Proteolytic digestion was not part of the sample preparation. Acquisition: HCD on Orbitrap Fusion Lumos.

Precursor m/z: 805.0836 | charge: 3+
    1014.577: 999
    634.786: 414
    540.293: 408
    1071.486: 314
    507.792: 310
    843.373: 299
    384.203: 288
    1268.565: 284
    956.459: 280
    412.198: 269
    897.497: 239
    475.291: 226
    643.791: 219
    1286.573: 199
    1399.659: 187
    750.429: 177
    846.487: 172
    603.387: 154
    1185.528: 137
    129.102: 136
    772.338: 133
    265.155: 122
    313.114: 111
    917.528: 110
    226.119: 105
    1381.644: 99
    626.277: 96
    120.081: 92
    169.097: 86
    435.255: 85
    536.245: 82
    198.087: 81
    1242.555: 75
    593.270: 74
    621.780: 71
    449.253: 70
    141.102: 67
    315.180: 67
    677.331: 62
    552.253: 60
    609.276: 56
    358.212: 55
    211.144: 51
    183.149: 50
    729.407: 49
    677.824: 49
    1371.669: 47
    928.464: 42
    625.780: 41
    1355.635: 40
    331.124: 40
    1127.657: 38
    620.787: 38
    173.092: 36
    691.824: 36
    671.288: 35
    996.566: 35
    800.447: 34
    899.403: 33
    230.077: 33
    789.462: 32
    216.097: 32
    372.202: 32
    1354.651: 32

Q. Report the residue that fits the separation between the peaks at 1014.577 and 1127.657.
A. That is a gap of 113.080, so it matches leucine or isoleucine (L/I) (residue mass 113.084).

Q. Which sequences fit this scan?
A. TAQNHGYALDNTLPAGWKPLFV
Chance of being right: 99%
Other contenders: nothing close

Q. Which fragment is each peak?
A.
| m/z | ion |
|---|---|
| 265.155 | y2 |
| 475.291 | y4 |
| 603.387 | y5 |
| 789.462 | y6 |
| 846.487 | y7 |
| 917.528 | y8 |
| 1014.577 | y9 |
| 507.792 | y9++ |
| 1127.657 | y10 |
| 173.092 | b2 |
| 552.253 | b5 |
| 609.276 | b6 |
| 772.338 | b7 |
| 843.373 | b8 |
| 956.459 | b9 |
| 1071.486 | b10 |
| 536.245 | b10++ |
| 1185.528 | b11 |
| 593.270 | b11++ |
| 1286.573 | b12 |
| 643.791 | b12++ |
| 1399.659 | b13 |
| 1268.565 | b12-H2O |
| 634.786 | b12-H2O++ |
| 1381.644 | b13-H2O |
| 691.824 | b13-NH3++ |
| 928.464 | a9 |
| 1371.669 | a13 |
| 141.102 | internal PA-CO |
| 169.097 | internal PA |
| 183.149 | internal LP-CO |
| 198.087 | internal NT-H2O |
| 211.144 | internal LP |
| 216.097 | internal NT |
| 226.119 | internal PAG |
| 230.077 | internal DN |
| 313.114 | internal DNT-H2O |
| 315.180 | internal WK |
| 331.124 | internal DNT |
| 358.212 | internal PLF |
| 372.202 | internal GWK |
| 412.198 | internal PAGW |
| 540.293 | internal PAGWK |
| 120.081 | immonium F |

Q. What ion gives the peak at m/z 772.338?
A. m/z 772.338 represents b7, namely the first 7 residues (TAQNHGY), charge 1+.

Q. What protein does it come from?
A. Carbamoyl-phosphate synthase [ammonia], mitochondrial (CPS1, P31327), residues 333 to 354.